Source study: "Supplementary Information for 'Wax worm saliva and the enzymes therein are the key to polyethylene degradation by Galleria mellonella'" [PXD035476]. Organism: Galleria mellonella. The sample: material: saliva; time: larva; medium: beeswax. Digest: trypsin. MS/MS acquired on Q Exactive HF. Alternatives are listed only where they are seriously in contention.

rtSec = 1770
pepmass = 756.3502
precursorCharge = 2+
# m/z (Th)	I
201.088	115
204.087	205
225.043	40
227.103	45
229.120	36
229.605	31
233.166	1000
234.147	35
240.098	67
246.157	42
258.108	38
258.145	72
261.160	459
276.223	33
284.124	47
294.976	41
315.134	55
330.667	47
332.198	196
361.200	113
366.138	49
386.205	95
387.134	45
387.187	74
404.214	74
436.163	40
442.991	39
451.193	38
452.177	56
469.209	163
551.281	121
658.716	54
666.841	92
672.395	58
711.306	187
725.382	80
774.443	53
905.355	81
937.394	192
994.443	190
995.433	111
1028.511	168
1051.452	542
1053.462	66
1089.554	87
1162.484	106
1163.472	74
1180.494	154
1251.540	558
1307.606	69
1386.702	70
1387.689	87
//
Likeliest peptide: FIAEGGPEC[Carbamidomethyl]FQEK
Conf.: secure
Runners-up: none close
Modified residues: carbamidomethylation on C9
Theoretical neutral mass: 1510.6762 Da
Observed mass: 1510.686 Da
Specificity: one end was not made by the enzyme
Stretches of unproven order: F1-I2, P7-E8, Q11-K13
What each peak is: {"AE internal": 201.088, "PE internal": 227.103, "a2+": 233.166, "QE-H2O internal": 240.098, "QE internal": 258.108, "y2-H2O+": 258.145, "b2+": 261.160, "GPE internal": 284.124, "b3+": 332.198, "y3-H2O+": 386.205, "PEC[Carbamidomethyl] internal": 387.134, "y3-NH3+": 387.187, "y3+": 404.214, "C[Carbamidomethyl]FQ internal": 436.163, "y7++": 469.209, "y4+": 551.281, "y5+": 711.306, "y8+": 994.443, "y9+": 1051.452, "y10-H2O+": 1162.484, "y10-NH3+": 1163.472, "y10+": 1180.494, "y11+": 1251.540}